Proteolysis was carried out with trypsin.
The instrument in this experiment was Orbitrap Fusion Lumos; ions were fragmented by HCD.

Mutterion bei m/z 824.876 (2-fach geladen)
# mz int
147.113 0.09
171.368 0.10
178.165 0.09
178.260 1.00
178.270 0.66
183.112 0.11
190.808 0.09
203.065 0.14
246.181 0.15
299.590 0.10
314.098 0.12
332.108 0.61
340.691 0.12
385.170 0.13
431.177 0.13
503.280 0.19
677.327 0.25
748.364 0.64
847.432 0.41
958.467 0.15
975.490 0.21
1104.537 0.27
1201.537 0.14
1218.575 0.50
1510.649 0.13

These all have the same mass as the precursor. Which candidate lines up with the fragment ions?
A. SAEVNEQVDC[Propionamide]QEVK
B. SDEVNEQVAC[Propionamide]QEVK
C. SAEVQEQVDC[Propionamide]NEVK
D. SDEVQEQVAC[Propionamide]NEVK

B

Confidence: strong
Assigned peaks: 147.11 (y1), 203.07 (b2), 246.18 (y2), 314.10 (b3-H2O), 332.11 (b3), 431.18 (b4), 503.28 (y4), 677.33 (y5), 748.36 (y6), 847.43 (y7), 958.47 (y8-NH3), 975.49 (y8), 1104.54 (y9), 1218.58 (y10)